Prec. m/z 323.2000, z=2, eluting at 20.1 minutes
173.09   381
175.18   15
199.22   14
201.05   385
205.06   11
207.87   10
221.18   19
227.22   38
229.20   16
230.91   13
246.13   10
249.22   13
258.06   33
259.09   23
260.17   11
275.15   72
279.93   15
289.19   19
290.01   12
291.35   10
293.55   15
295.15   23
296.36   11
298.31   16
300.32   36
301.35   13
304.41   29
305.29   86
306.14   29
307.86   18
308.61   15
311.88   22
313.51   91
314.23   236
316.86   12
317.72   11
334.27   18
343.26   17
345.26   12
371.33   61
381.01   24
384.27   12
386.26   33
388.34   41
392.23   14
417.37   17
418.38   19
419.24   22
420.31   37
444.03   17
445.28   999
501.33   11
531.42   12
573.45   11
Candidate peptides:
- LSVAGAK 0.40
- something unlisted 0.60
Matched peaks:
- 275.15: y(3)
- 445.28: y(5)
- 201.05: b(2)
- 300.32: b(3)
- 371.33: b(4)
- 173.09: a(2)
- 314.23: parent-H2O 2+

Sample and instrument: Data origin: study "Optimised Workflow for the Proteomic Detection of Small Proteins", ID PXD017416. The analysed material came from Bacillus subtilis subsp. subtilis str. 168. Conditions of this sample: strain: 168 trp+; material: cells; extract: trypsin digest; method: LTQ Orbitrap Elite, CID. The peptides come from proteins digested with trypsin. Fragmentation by CID. Fragment masses are of low resolution, good to about 0.5 m/z.